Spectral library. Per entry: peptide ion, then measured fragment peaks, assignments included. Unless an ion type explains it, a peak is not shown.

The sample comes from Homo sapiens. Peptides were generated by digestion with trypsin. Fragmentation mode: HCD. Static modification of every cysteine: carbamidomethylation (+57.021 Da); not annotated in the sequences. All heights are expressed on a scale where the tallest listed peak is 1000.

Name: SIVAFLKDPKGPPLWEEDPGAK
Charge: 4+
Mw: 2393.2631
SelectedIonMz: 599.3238
mass/charge     rel_int  annotation
-----------------------------------
    102.055          70  immonium E
    120.081         826  immonium F
    127.086          29 internal GP-CO
    129.102         375      y1-H2O
    143.118          59 internal VA-CO
    147.112         110          y1
    155.082         131 internal GP
    159.091         566  immonium W
    171.112          84 internal VA
    173.128         747          a2
    183.149          52 internal PL-CO
    191.117          34 internal AF-CO
    201.123         363          b2
    211.144          29 internal PL
    218.150          69          y2
    219.112          49 internal AF
    226.118         129 internal PGA
    244.129          33        y5++
    275.170          69          y3
    300.192         122          b3
    318.181          69 internal VAF
    371.229          73          b4
    372.223        1000          y4
    487.251          32          y5
    500.284          28      b5-H2O
    504.280          53 internal FLKD
    590.364         101 internal PKGPPL
    616.291          80          y6
    727.326          35      y7-H2O
    742.456          30      b7-NH3
    745.324         114          y7
    874.498          83          b8
    931.410          68          y8
Confidence in the match: 99%

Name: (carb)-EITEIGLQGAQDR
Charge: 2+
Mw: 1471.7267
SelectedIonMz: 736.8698
mass/charge     rel_int  annotation
-----------------------------------
    102.055         136  immonium E
    143.118          71 internal IG-CO
    145.061         165          a1
    171.112          41 internal IG
    173.056         706          b1
    175.119         513          y1
    187.144          67 internal IT-CO
    197.129         165 internal IT-H2O
    215.138          89 internal IT
    231.097         152 internal TE
    243.134          40 internal EI
    286.138         360          b2
    300.154          42 internal EIG
    369.177         615      b3-H2O
    387.187         149          b3
    401.181          87      y3-NH3
    489.243          63          y4
    498.217         427      b4-H2O
    546.264         297          y5
    657.300          69      y6-NH3
    674.321         255          y6
    787.399         214          y7
    844.428        1000          y8
    957.519         314          y9
   1086.545         190         y10
   1187.600         125         y11
Confidence in the match: 99%

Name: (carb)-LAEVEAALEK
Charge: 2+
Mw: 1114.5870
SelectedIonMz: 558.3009
mass/charge     rel_int  annotation
-----------------------------------
     84.081          30 immonium K-NH3
     86.097         772 immonium L/I
    102.055          78  immonium E
    129.102        1000          a1
    130.086          37      y1-NH3
    147.113         145          y1
    157.097         825          b1
    157.134         182 internal AL-CO
    185.128         269 internal AL
    201.087         212 internal AE
    228.134         337          b2
    243.135          39 internal LE
    258.145         159      y2-H2O
    272.125          61 internal EAA
    276.156         177          y2
    300.155          35 internal AEV
    314.171         159 internal ALE
    357.175         129          b3
    371.195          53 internal VEAA
    385.209          67 internal EAAL
    389.239         148          y3
    429.196          55 internal AEVE
    460.277          75          y4
    531.314         167          y5
    660.357         178          y6
    759.421         211          y7
    888.468          64          y8
    959.506          64          y9
Confidence in the match: 99%

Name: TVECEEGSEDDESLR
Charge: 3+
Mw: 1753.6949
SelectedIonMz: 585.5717
mass/charge     rel_int  annotation
-----------------------------------
    159.077          66 internal EG-CO
    173.128         750          a2
    175.119         286          y1
    187.071          77 internal EG
    189.087         117 internal SE-CO
    199.071         206 internal SE-H2O
    201.123         341          b2
    217.082         301 internal SE
    227.066          62 internal ED-H2O
    241.082          90 internal EE-H2O
    245.077         103 internal ED
    259.092          74 internal EE
    262.085         121 internal EC-CO
    272.069         156 internal EC-H2O
    288.203         151          y2
    290.080         158 internal EC
    330.166         109          b3
    375.234         438          y3
    401.112          94 internal ECE-H2O
    419.122         155 internal ECE
    486.266          79      y4-H2O
    490.196         225          b4
    504.280         444          y4
    601.227          71      b5-H2O
    619.310         507          y5
    734.331        1000          y6
    787.298          61      b7-H2O
    845.363         197      y7-H2O
    863.373         384          y7
    874.329          58      b8-H2O
    950.410         128          y8
    989.417         132      y9-H2O
   1007.426         198          y9
   1118.454          63     y10-H2O
Confidence in the match: 99%